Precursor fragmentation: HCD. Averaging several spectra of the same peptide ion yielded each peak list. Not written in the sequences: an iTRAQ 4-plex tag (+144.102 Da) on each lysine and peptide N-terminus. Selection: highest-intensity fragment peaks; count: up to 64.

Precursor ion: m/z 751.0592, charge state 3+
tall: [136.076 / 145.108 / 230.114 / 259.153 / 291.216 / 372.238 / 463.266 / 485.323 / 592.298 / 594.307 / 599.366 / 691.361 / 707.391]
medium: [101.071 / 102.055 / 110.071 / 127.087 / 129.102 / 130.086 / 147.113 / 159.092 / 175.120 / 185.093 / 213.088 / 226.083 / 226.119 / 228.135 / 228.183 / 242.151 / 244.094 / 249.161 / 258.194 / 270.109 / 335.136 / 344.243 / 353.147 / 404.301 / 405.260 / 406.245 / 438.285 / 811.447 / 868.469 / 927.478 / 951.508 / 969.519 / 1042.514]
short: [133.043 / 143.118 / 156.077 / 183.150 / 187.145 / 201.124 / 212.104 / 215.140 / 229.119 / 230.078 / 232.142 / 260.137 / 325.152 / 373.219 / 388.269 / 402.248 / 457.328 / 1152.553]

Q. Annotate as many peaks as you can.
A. y1 = 291.216 | y2 = 406.245 | y3 = 463.266 | y4 = 594.307 | y5 = 707.391 | y7 = 927.478 | b1 = 259.153 | b2 = 372.238 | b3 = 485.323 | b4 = 599.366 | b6 = 811.447 | b7 = 868.469 | b8 = 969.519 | y9-NH3 = 1152.553 | b8-H2O = 951.508 | a2 = 344.243 | a3 = 457.328 | internal PD-CO = 185.093 | internal TL-CO = 187.145 | internal NP = 212.104 | internal PD = 213.088 | internal TL = 215.140 | internal IN = 228.135 | internal LQ = 242.151 | internal PDG = 270.109 | internal NGY = 335.136 | Imm-Q = 101.071 | Imm-Y = 136.076 | cleaved tag = 145.108

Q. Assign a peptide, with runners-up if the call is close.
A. NIINPDGTLQNGYIMGDK 0.99

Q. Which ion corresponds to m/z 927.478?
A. Assignment for m/z 927.478: y7, i.e. the last 7 residues (GYIMGDK), charge 1+.

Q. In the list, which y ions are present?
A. y1, y2, y3, y4, y5 and y7.